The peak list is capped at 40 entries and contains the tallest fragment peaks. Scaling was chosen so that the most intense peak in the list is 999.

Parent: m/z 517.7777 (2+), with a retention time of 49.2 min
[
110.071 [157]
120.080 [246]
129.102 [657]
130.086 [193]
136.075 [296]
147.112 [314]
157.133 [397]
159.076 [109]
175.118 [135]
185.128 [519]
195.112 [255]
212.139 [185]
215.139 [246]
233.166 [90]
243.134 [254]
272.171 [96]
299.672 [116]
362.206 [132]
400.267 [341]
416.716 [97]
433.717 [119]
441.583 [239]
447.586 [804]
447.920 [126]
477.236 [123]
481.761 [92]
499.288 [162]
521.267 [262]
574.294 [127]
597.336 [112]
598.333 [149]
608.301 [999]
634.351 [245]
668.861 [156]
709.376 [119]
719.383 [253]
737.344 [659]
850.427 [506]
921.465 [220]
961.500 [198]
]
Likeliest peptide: LALESGSTTR
Estimated probability: 0.99
Not ruled out: n/a
Modifications: none
Elemental formula: C42H75N13O17
Monoisotopic mass: 1033.5404 Da
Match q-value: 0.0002
Measured neutral mass: 1033.541 Da
Explained peaks: a2 at 157.13, y1 at 175.12, b2 at 185.13, y8-18^2+ at 416.72, y5 at 521.27, y6 at 608.30, y7 at 737.34, y8 at 850.43, y9 at 921.47

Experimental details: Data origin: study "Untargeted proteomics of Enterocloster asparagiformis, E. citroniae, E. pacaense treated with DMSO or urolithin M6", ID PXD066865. Sample conditions: material: cell lysate; treatment: vehicle (DMSO); time: 4 h. Enzyme used for proteolysis: trypsin. Instrument of acquisition: Orbitrap Fusion.